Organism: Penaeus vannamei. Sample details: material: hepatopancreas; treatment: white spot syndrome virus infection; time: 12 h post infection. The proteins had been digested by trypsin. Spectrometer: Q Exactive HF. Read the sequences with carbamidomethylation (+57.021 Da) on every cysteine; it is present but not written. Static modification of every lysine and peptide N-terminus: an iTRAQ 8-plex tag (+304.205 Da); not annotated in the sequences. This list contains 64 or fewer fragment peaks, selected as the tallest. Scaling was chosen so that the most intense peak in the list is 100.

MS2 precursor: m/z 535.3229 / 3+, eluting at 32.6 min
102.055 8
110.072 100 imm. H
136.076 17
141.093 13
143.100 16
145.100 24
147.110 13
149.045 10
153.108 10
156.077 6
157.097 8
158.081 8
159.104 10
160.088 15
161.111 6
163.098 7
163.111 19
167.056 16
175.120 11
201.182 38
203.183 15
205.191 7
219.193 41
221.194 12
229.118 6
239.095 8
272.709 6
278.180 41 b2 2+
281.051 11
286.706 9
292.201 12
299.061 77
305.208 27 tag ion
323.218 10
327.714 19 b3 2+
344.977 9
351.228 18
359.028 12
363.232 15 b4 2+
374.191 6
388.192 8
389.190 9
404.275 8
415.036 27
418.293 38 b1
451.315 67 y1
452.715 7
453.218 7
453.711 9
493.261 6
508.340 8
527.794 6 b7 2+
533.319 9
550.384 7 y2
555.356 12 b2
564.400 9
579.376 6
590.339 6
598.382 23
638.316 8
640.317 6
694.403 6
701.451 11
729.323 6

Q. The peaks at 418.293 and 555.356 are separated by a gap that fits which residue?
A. Gap 137.063: histidine (H), residue mass 137.059.

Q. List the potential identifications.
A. LHVAVDDVK (confidence 99%)